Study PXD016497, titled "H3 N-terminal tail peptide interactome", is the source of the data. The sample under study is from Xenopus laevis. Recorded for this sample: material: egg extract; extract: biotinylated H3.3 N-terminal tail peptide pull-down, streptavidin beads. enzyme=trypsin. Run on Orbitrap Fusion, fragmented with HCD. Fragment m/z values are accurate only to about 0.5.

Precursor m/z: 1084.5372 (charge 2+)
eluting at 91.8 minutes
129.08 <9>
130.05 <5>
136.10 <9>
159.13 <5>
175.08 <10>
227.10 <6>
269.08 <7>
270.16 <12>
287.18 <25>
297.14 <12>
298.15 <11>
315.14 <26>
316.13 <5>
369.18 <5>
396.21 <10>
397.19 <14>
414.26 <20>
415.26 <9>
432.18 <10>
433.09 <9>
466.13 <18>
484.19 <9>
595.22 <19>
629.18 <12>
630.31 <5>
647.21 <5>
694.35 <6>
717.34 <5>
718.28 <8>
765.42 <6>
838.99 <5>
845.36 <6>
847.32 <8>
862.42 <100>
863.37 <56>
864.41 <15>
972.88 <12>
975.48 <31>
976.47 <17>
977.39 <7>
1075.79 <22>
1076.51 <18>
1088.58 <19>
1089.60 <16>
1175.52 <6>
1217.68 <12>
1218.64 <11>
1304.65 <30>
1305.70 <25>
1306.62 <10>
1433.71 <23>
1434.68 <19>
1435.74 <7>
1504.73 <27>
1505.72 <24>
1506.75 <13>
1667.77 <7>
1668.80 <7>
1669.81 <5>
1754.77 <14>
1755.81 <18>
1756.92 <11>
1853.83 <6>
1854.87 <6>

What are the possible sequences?
1. QWVSYAESELLPAVYGAER, probability 0.99

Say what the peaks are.
| m/z | ion |
|---|---|
| 136.10 | Y immonium |
| 159.13 | W immonium |
| 175.08 | y1 |
| 287.18 | a2 or y2-NH3 |
| 297.14 | b2-H2O |
| 315.14 | b2 |
| 396.21 | b3-H2O |
| 397.19 | b3-NH3 |
| 414.26 | b3 |
| 432.18 | y4 |
| 484.19 | b4-NH3 |
| 595.22 | y5 |
| 647.21 | b5-NH3 |
| 694.35 | y6 |
| 718.28 | b6-NH3 |
| 765.42 | y7 |
| 845.36 | y8-NH3 |
| 847.32 | b7-NH3 |
| 862.42 | y8 |
| 863.37 | y8 isotope |
| 864.41 | b7 |
| 975.48 | y9 |
| 976.47 | y9 isotope |
| 1075.79 | parent-H2O 2+ |
| 1076.51 | parent-NH3 2+ |
| 1088.58 | y10 |
| 1089.60 | y10 isotope |
| 1175.52 | b10-H2O |
| 1217.68 | y11 |
| 1218.64 | y11 isotope |
| 1304.65 | y12 |
| 1305.70 | y12 isotope |
| 1306.62 | b11 |
| 1433.71 | y13 |
| 1434.68 | y13 isotope |
| 1504.73 | y14 |
| 1505.72 | y14 isotope |
| 1667.77 | y15 |
| 1668.80 | y15 isotope |
| 1754.77 | y16 |
| 1755.81 | y16 isotope |
| 1853.83 | y17 |
| 1854.87 | y17 isotope |